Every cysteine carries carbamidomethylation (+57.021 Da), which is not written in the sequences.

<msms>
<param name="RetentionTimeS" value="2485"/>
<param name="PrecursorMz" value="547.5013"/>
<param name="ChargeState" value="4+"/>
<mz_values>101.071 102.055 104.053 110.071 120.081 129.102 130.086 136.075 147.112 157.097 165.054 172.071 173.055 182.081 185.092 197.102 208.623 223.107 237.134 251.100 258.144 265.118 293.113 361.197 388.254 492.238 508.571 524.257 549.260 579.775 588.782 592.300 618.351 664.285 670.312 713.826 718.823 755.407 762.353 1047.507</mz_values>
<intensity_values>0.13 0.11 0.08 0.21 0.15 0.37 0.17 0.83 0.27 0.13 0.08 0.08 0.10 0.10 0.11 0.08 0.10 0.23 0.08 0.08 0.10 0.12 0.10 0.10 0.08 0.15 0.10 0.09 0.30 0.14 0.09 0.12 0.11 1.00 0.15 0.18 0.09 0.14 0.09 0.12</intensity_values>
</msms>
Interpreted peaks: 147.11 is y1; 388.25 is y3; 618.35 is y5; 755.41 is y6; 1047.51 is y8; 524.26 is y8^2+; 588.78 is y9^2+; 670.31 is y10^2+; 713.83 is y11^2+; 762.35 is y12^2+; 508.57 is y12^3+; 361.20 is b3; 492.24 is b4; 549.26 is b5; 664.29 is b6; 129.10 is y1-H2O; 130.09 is y1-NH3; 258.14 is y2-NH3; 579.78 is y9-H2O^2+; 197.10 is b2-NH3; 157.10 is internal-PS-CO; 173.06 is internal-GD; 185.09 is internal-PS; 223.11 is internal-SY-CO; 251.10 is internal-SY; 265.12 is internal-YE-CO; 293.11 is internal-YE; 101.07 is imm(Q); 102.06 is imm(E); 104.05 is imm(M); 110.07 is imm(H); 120.08 is imm(F); 136.08 is imm(Y)
Likeliest peptide: GRFMGDPSYEYEHTELQK
Assignment confidence: high
Mods: none
Chemical formula: C96H139N25O32S
Mass error: +1.0 ppm
Explained intensity: 90%
Bonds covered: 12 of 17
Protein match: Radial spoke head protein 9 homolog (RSPH9, Q9H1X1)
Precursor neutral mass: 2185.976 Da
Order not shown by the fragments: G1-F3, Y11-E12, T14-E15, L16-Q17

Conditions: Organism(s): Homo sapiens. Proteolytic enzyme: trypsin. Which fragmentation method? HCD.